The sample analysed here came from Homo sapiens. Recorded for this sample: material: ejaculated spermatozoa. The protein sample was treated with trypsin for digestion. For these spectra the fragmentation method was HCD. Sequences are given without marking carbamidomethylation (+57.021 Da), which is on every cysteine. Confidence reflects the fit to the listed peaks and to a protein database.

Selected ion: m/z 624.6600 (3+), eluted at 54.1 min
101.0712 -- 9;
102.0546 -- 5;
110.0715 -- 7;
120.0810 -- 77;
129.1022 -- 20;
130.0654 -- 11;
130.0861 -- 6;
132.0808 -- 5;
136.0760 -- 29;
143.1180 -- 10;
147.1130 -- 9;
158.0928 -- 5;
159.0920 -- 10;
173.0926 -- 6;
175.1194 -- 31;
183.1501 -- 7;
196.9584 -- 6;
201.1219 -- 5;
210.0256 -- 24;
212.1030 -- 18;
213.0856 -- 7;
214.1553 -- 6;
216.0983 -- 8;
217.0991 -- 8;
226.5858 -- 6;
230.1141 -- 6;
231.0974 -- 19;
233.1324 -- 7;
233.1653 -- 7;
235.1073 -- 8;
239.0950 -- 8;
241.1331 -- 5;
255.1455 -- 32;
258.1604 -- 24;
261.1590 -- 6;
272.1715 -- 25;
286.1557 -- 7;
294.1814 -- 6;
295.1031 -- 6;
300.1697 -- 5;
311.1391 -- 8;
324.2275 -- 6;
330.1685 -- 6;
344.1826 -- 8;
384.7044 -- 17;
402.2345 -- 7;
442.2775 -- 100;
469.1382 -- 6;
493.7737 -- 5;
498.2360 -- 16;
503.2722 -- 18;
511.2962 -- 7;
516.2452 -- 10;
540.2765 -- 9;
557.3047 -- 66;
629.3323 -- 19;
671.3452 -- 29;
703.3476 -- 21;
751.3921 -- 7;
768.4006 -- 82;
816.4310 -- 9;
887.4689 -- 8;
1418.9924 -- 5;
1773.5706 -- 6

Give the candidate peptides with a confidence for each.
WVTEIFSQIPNN(+0.98)GLPR
Confidence in the match: 0.99
Could also be: n/a

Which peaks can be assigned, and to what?
y_1 +R (175.12) | y_2 +P (272.17) | y_4 +GL (442.28) | y_5 +N(+0.98) (557.30) | y_6 +N (671.35) | y_7 +P (768.40) | y_7^2 (384.70) | b_2 +WV (286.16) | b_4 +TE (516.25) | b_5 +I (629.33) | y_1-NH3 (158.09) | y_2-NH3 (255.15) | y_5-NH3 (540.28) | b_4-H2O (498.24) | a_2 (258.16) | int VT (201.12) | int PN (212.10) | int TE-H2O (213.09) | int SQ (216.10) | int FS-H2O (217.10) | int TE (231.10) | int IF-CO (233.17) | int FS (235.11) | int IF (261.16) | int VTE (330.17) | int TEI (344.18) | imm(Q) (101.07) | imm(E) (102.05) | imm(F) (120.08) | imm(W) (159.09)

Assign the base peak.
m/z 442.2775 = y_4; the last 4 residues (GLPR), charge 1+.